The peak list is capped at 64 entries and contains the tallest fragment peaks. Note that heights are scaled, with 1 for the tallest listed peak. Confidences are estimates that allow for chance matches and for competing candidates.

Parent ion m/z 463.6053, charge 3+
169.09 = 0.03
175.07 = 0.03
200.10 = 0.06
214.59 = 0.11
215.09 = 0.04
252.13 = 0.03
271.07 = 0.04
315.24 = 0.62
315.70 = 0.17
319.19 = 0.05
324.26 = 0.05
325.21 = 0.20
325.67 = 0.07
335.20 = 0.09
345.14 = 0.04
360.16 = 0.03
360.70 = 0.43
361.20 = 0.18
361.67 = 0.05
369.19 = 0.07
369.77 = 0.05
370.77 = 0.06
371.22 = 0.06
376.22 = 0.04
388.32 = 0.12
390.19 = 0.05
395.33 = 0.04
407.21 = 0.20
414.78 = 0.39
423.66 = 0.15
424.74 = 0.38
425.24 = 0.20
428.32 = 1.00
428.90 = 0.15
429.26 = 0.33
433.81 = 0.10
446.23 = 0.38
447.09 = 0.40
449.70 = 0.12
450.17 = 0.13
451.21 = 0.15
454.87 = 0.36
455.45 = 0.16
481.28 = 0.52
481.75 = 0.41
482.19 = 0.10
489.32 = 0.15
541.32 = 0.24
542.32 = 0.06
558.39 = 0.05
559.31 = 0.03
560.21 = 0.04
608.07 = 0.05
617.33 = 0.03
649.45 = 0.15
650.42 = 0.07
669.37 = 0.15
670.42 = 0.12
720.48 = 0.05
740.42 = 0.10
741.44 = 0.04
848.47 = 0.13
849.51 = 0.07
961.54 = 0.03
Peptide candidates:
* [TMTpro]-AIC[Carbamidomethyl]AQLPGVR - 0.99
Calculated monoisotopic mass: 1387.7930 Da
Precursor error: +0.7 ppm
Backbone bonds with an ion: 8 of 9
Protein: alanine--glyoxylate transaminase (KY5_6702, A0A291QIU6)
Position in protein: 340-349
Taxon: Streptomyces formicae
Measured neutral mass: 1387.794 Da
Residues the ladder does not order: P7-G8
Peaks accounted for: [(175.07, "y1"), (214.59, "y4²⁺"), (325.21, "b3²⁺"), (335.20, "y6²⁺"), (360.70, "b4²⁺"), (370.77, "y7²⁺"), (376.22, "b1"), (424.74, "b5²⁺"), (428.32, "y4"), (451.21, "y8²⁺"), (481.28, "b6²⁺"), (489.32, "b2"), (541.32, "y5"), (542.32, "y5 iso1"), (558.39, "b8²⁺"), (608.07, "b9²⁺"), (649.45, "b3"), (650.42, "b3 iso1"), (669.37, "y6"), (720.48, "b4"), (740.42, "y7"), (741.44, "y7 iso1"), (848.47, "b5"), (849.51, "b5 iso1"), (961.54, "b6")]

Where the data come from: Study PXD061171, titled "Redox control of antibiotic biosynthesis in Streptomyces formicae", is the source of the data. The sample analysed here came from Streptomyces formicae. The sample: material: whole-cell biomass; medium: SFM agar; time: 5 days growth. Cleaved with trypsin. The instrument in this experiment was Orbitrap Eclipse; ions were fragmented by CID. Expect fragment mass errors of up to 0.5 m/z.